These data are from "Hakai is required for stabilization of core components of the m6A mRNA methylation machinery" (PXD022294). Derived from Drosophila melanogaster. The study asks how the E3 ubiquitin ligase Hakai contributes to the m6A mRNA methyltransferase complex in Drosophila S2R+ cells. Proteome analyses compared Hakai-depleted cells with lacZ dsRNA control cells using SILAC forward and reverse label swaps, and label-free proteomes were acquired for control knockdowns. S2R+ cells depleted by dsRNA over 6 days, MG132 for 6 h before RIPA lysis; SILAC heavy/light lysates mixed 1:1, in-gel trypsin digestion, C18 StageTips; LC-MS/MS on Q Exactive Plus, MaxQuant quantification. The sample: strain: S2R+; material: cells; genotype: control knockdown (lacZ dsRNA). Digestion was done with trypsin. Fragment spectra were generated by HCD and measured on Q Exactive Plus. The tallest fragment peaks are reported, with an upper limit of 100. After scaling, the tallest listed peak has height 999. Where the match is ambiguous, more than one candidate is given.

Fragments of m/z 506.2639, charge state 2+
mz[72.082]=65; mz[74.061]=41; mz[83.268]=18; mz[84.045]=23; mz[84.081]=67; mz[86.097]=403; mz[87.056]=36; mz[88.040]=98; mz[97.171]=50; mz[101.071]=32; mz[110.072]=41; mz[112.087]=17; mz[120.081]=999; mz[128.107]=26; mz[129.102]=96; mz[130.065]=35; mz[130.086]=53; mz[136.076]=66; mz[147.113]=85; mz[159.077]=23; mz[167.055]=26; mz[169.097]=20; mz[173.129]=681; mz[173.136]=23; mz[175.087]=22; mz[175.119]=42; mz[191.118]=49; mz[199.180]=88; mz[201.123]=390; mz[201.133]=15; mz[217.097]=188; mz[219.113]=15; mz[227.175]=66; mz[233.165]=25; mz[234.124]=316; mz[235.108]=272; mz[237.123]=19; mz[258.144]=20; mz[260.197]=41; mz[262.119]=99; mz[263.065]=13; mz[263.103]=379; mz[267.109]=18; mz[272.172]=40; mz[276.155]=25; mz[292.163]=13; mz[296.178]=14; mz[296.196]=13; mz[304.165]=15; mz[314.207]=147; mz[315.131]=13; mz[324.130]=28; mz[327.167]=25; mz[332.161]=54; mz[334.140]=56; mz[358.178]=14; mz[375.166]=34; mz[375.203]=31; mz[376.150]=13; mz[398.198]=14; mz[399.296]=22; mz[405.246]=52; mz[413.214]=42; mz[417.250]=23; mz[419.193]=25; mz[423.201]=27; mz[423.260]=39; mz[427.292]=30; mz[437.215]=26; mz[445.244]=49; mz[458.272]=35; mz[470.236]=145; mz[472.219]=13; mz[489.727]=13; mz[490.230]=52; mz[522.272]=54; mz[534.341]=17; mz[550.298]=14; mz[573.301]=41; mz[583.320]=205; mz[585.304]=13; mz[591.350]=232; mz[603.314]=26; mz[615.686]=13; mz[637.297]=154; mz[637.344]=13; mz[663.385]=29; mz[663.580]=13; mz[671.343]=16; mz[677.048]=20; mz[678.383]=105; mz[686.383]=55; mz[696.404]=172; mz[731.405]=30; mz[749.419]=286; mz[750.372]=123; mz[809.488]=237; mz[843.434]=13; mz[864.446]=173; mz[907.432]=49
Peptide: FDASPAYIK
Reliability: 90%
Elemental formula: C48H70N10O14
Monoisotopic mass: 1010.5073 Da
Precursor mass error: +5.9 ppm
Explained intensity: 44%
Protein match: Chromatin-remodeling complex ATPase chain Iswi (Iswi, Q24368)
Residues whose order the peaks leave open: P5-A6
Labelled peaks:
84.081,K-NH3 immonium
86.097,L/I immonium
88.040,D immonium
120.081,F immonium
129.102,y1-H2O
130.086,y1-NH3
136.076,Y immonium
147.113,y1
235.108,a2
260.197,y2
263.103,b2
296.178,y5²⁺
327.167,internal ASPA
332.161,internal PAY
334.140,b3
405.246,y3-H2O
419.193,internal SPAY
423.260,y3
445.244,internal PAYI
591.350,y5
678.383,y6
731.405,y7-H2O
749.419,y7
864.446,y8
Likely interfering peptide: SILLLGHEK/2 at m/z 505.31, with b2 201.123, y2 276.155, b3 314.207, y3 413.214, b4 427.292, y4 470.236, y5 583.320, y6 696.404, y7 809.488